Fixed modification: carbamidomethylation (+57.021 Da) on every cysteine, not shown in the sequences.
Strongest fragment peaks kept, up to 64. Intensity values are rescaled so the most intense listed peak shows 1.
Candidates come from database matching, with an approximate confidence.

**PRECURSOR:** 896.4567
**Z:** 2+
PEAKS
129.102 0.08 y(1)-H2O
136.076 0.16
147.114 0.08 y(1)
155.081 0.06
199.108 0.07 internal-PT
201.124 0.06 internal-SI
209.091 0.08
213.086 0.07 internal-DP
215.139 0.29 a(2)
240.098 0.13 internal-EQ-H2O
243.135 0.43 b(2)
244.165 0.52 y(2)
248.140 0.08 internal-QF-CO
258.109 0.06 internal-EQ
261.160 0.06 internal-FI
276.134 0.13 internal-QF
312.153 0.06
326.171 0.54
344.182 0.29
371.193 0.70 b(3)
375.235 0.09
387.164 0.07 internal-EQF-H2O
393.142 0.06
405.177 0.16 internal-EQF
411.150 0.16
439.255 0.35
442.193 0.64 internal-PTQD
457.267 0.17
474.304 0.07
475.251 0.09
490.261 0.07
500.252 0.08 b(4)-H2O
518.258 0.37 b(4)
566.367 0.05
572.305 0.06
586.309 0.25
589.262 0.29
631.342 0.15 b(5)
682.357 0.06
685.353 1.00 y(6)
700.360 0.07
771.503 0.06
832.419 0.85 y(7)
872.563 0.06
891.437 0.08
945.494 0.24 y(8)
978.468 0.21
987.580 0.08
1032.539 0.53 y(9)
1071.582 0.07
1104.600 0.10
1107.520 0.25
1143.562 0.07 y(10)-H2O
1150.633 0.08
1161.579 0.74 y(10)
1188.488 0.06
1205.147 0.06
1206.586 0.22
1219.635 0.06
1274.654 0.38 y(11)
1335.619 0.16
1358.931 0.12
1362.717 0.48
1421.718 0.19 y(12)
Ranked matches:
1. IEQFIESIFPTQDPK | good, 90%
Molecular formula: C83H126N18O26
Calculated mass: 1790.9091 Da
Precursor error: -5.7 ppm
Intensity explained: 61%
Bond coverage: 10 of 14
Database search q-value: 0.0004

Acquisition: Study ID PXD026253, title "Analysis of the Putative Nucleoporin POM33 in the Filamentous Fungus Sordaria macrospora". Sample species: Sordaria macrospora. Conditions of this sample: material: mycelium; medium: biomalt maize medium (BMM), liquid; time: 3 days growth; extract: anti-TagRFP-T pulldown, in-gel tryptic digest. Peptides were generated by digestion with trypsin. Recorded on Q Exactive HF. The peak lists were processed by MaxQuant, which moves fragments of known charge to their 1+ m/z.